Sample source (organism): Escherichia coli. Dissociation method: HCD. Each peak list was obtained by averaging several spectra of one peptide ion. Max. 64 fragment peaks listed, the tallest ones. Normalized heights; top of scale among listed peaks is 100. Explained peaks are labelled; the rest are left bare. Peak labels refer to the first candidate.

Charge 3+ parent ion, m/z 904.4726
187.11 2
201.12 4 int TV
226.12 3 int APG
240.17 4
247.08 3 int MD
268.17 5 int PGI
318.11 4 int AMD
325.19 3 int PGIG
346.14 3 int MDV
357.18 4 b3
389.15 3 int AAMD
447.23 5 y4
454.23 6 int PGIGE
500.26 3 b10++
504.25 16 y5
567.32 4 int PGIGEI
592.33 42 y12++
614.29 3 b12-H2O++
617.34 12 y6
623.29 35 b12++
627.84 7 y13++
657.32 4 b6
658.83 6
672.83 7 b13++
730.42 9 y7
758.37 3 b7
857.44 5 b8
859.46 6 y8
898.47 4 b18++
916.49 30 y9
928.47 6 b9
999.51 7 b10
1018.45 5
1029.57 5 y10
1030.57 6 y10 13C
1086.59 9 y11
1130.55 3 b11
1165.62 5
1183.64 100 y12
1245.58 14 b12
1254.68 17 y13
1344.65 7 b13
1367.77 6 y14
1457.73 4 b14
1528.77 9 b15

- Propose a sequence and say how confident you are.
  #1 LNEDGKTVAAMDVLAPGIGEIIGGSQR | very high, 99%

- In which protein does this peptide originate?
  Asparagine--tRNA ligase (asnS, P0A8M0), residues 370 to 396.

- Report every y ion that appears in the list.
  y4, y5, y6, y7, y8, y9, y10, y11, y12, y13 and y14.